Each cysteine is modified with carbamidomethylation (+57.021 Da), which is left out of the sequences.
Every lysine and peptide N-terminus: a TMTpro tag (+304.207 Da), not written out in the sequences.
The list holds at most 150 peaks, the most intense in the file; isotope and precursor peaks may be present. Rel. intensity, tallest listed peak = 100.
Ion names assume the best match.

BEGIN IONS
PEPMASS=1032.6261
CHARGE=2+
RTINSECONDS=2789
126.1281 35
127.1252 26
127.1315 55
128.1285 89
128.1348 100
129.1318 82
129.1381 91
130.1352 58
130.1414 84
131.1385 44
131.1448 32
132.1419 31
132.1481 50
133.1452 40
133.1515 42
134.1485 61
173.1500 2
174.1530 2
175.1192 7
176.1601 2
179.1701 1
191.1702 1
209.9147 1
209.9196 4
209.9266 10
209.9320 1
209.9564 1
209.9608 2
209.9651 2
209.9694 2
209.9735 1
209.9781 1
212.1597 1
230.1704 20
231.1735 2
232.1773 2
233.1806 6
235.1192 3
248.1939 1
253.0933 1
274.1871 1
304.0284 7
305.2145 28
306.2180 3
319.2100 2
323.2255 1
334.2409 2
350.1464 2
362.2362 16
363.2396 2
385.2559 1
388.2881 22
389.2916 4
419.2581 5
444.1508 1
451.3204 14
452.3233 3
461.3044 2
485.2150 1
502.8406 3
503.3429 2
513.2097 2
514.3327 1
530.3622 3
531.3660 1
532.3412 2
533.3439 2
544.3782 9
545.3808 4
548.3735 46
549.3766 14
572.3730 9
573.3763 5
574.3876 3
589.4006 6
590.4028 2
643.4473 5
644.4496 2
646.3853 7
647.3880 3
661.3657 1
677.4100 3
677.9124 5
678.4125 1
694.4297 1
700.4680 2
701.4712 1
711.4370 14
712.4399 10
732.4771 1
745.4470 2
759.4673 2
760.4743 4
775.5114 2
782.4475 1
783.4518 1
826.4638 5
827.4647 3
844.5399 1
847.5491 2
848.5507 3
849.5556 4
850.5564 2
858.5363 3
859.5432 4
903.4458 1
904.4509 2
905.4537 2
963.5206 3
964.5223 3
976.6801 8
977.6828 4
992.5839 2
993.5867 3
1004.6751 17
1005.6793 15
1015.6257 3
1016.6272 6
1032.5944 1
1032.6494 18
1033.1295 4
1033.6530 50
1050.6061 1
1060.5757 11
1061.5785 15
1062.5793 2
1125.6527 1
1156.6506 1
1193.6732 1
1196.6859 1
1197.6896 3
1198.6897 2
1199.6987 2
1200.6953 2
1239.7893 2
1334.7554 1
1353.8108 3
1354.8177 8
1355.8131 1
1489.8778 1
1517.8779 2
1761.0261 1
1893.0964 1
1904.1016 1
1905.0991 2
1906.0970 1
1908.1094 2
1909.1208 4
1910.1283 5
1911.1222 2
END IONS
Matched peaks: reporter at 126.1281, reporter at 127.1252, reporter at 127.1315, reporter at 128.1285, reporter at 128.1348, reporter at 129.1318, reporter at 129.1381, reporter at 130.1352, reporter at 130.1414, reporter at 131.1385, reporter at 131.1448, reporter at 132.1419, reporter at 132.1481, reporter at 133.1452, reporter at 133.1515, reporter at 134.1485, tag ion at 305.2145, tag ion isotope at 306.2180, a(1) at 334.2409, int(PHD) at 350.1464, b(1) at 362.2362, b(1) isotope at 363.2396, y(1) at 451.3204, y(1) isotope at 452.3233, int(PHDY) at 513.2097, y(2)-H2O at 530.3622, y(2)-H2O isotope at 531.3660, a(3) at 544.3782, a(3) isotope at 545.3808, y(2) at 548.3735, y(2) isotope at 549.3766, b(3) at 572.3730, b(3) isotope at 573.3763, int(PLK) at 643.4473, int(PLK) isotope at 644.4496, b(7)^2+ at 677.4100, y(3) at 711.4370, y(3) isotope at 712.4399, int(KPHD) at 782.4475, int(KPHD) isotope at 783.4518, y(4) at 826.4638, y(4) isotope at 827.4647, y(5) at 963.5206, y(5) isotope at 964.5223, a(4) at 976.6801, a(4) isotope at 977.6828, int(PLKPHD) at 992.5839, b(4) at 1004.6751, b(4) isotope at 1005.6793, y(6) at 1060.5757, y(6) isotope at 1061.5785, y(6) 2nd isotope at 1062.5793, b(7) at 1353.8108
First choice: GPLKPHDYPK
ID confidence: high, 99%
Molecular formula: C78[13C]21H157N17[15N]6O23
Theoretical neutral mass: 2063.2349 Da
Precursor mass error: +1.3 ppm
Explained intensity: 78%
Protein: Phytanoyl-CoA dioxygenase, peroxisomal (Phyh, P57093)
Residues: 215-224
Measured neutral mass: 2063.238 Da
Order not fixed by the main ion series: P2-L3

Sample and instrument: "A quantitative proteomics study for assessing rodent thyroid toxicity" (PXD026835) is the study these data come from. Source species: Rattus norvegicus. Sample details: strain: Wistar (RjHan:WI), male; material: liver; fraction: 1. Digestion enzyme: trypsin. Recorded with HCD fragmentation (instrument: Q Exactive HF).